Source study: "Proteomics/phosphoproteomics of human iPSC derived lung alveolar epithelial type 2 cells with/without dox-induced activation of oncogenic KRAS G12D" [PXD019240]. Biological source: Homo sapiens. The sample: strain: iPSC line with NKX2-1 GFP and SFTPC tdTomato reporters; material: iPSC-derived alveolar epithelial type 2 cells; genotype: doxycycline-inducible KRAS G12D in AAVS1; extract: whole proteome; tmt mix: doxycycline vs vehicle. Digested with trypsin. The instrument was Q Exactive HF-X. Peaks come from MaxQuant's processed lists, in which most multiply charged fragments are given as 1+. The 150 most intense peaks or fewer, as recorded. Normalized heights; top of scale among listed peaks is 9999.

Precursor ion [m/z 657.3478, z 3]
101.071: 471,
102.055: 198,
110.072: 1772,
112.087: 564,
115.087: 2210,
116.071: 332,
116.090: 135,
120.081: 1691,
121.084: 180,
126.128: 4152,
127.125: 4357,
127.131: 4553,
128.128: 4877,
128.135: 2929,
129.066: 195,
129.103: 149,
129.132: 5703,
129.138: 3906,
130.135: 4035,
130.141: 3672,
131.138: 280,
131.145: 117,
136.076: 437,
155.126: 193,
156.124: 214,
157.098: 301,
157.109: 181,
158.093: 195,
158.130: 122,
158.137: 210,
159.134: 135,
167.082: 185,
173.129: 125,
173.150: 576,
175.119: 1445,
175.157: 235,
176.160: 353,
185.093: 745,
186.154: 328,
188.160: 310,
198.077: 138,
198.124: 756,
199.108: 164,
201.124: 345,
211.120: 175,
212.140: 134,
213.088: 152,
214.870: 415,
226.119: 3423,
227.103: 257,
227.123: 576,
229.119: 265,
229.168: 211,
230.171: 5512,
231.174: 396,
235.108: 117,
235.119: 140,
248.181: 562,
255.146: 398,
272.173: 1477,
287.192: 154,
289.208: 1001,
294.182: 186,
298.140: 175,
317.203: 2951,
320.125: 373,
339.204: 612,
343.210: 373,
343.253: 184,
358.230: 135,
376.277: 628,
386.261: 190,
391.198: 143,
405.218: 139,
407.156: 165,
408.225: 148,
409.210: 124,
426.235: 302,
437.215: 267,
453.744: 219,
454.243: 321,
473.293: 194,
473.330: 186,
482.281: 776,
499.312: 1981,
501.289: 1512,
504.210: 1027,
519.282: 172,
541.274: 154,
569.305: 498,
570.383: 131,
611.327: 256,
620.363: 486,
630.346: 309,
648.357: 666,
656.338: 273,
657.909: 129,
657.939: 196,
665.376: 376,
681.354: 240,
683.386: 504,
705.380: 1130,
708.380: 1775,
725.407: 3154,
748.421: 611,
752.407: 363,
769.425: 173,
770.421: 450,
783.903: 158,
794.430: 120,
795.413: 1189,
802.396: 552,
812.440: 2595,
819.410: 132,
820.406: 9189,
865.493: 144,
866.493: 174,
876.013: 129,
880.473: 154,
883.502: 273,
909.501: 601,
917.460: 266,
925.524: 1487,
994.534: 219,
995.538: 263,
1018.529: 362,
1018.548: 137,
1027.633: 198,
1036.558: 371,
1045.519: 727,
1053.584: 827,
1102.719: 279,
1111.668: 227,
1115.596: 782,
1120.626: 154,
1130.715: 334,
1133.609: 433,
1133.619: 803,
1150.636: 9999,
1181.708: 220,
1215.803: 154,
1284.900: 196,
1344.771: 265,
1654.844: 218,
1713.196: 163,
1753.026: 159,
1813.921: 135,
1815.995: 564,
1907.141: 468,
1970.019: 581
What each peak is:
- 101.071: Imm-Q
- 102.055: Imm-E
- 112.087: Imm-R-NH3
- 120.081: Imm-F
- 121.084: Imm-F 13C
- 126.128: reporter ion
- 127.125: reporter ion
- 127.131: reporter ion
- 128.128: reporter ion
- 128.135: reporter ion
- 129.132: reporter ion
- 129.138: reporter ion
- 130.135: reporter ion
- 130.141: reporter ion
- 131.138: reporter ion
- 131.145: reporter ion
- 157.098: int. PS-CO
- 157.109: y1-H2O
- 158.093: y1-NH3
- 167.082: int. PS-H2O
- 173.129: int. LS-CO
- 175.119: y1
- 185.093: int. PS
- 198.124: int. PQ-CO
- 199.108: int. PE-CO
- 201.124: int. LS
- 213.088: int. DP
- 226.119: int. PQ
- 227.103: int. PE
- 227.123: int. PQ 13C
- 230.171: cleaved tag
- 231.174: cleaved tag 13C
- 235.108: int. SF
- 255.146: y2-NH3
- 272.173: y2
- 289.208: a1
- 298.140: int. PEA
- 317.203: b1
- 320.125: int. FGD
- 339.204: int. PQL
- 386.261: a2
- 407.156: int. SFGD
- 426.235: int. PQLS
- 454.243: int. PEAR
- 473.293: a3
- 482.281: y4-NH3
- 499.312: y4
- 501.289: b3
- 504.210: int. PSFGD
- 611.327: y5-NH3
- 620.363: a4
- 630.346: b4-H2O
- 648.357: b4
- 705.380: b5
- 708.380: y6-NH3
- 725.407: y6
- 794.430: y7-H2O
- 795.413: y7-NH3
- 802.396: b6-H2O
- 812.440: y7
- 820.406: b6
- 917.460: b7
- 925.524: y8
- 1036.558: y9-NH3
- 1045.519: b8
- 1053.584: y9
- 1133.609: y10-NH3
- 1150.636: y10
What it could be:
* [TMT6plex]-SPSFGDPQLSPEARPR, probability 99%
Modified residues: a TMT 6/10/11-plex tag on the N-terminus
Calculated monoisotopic mass: 1969.0220 Da
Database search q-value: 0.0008
Species: Homo sapiens
Neutral mass: 1969.022 Da
Order taken from the database: P2-S3, P11-E12, A13-R14